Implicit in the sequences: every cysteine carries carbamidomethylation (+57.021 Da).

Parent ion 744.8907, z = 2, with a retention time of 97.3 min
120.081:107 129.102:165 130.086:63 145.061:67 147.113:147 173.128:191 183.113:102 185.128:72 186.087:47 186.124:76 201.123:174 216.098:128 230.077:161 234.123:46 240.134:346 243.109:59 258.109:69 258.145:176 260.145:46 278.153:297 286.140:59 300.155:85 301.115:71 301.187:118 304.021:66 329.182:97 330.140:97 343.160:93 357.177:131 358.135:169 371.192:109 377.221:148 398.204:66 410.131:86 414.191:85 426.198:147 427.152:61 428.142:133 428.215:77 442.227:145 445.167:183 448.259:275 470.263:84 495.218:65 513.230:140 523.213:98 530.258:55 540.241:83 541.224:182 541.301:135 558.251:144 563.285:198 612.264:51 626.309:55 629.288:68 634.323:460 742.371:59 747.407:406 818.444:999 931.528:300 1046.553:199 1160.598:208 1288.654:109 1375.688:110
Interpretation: ISGANDIAIADAVMK, very strong, 99%
Mods: none; Calculated monoisotopic mass: 1487.7654 Da; Explained intensity: 80%; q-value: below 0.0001; Protein: Acriflavine resistance protein (HCBAA847_0630, A0AAI8QGE3); Neutral mass: 1487.767 Da
Ion assignments:
120.081 107 none
129.102 165 y1-18
130.086 63 y1-17
145.061 67 int SG
147.113 147 y1
173.128 191 a2
183.113 102 b2-18
185.128 72 int IA
186.087 47 int AN
186.124 76 none
201.123 174 b2
216.098 128 int SGA
230.077 161 int ND
234.123 46 none
240.134 346 b3-18
243.109 59 int GAN
258.109 69 int ADA
258.145 176 b3
260.145 46 y2-18
278.153 297 y2
286.140 59 int DAV
300.155 85 int DIA
301.115 71 int AND
301.187 118 a4
304.021 66 none
329.182 97 b4
330.140 97 int SGAN
343.160 93 int NDI
357.177 131 int ADAV
358.135 169 int GAND
371.192 109 int AIAD
377.221 148 y3
398.204 66 none
410.131 86 none
414.191 85 none
426.198 147 b5-17
427.152 61 none
428.142 133 none
428.215 77 none
442.227 145 none
445.167 183 none
448.259 275 y4
470.263 84 none
495.218 65 none
513.230 140 none
523.213 98 none
530.258 55 a6
540.241 83 b6-18
541.224 182 b6-17
541.301 135 none
558.251 144 b6
563.285 198 y5
612.264 51 none
626.309 55 none
629.288 68 none
634.323 460 y6
742.371 59 b8
747.407 406 y7
818.444 999 y8
931.528 300 y9
1046.553 199 y10
1160.598 208 y11
1288.654 109 y13
1375.688 110 y14

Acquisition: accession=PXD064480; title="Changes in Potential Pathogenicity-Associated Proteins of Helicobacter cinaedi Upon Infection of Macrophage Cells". The sample is from Helicobacter cinaedi CCUG 18818 = ATCC BAA-847. Experimental condition: strain: ATCC BAA-847. Proteins were subjected to digestion with trypsin. MS used: Q Exactive HF.